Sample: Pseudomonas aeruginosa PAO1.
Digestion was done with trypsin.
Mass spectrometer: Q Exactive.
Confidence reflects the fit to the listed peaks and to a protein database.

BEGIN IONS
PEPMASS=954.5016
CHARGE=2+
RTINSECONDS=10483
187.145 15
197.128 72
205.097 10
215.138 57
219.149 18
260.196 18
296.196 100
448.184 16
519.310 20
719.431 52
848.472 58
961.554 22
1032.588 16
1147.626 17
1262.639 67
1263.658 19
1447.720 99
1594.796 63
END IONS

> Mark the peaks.
b3-H2O at 296.196; y14 at 1447.720; b2-H2O at 197.128; y12 at 1262.639; y15 at 1594.796; y8 at 848.472; b2 at 215.138; y7 at 719.431; y9 at 961.554; y5 at 519.310; y2 at 260.196; y11 at 1147.626; y10 at 1032.588; int FGQD at 448.184; a2 at 187.145; int FG at 205.097

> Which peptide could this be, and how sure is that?
1) LTVFGQDDAIESLSTAIK: 0.99

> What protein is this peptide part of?
ATP-binding protease component ClpA (clpA, Q9I0L8), residues 463 to 480.

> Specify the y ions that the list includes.
y2, y5, y7, y8, y9, y10, y11, y12, y14 and y15.

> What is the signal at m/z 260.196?
m/z 260.196: y2, the last 2 residues (IK), charge 1+.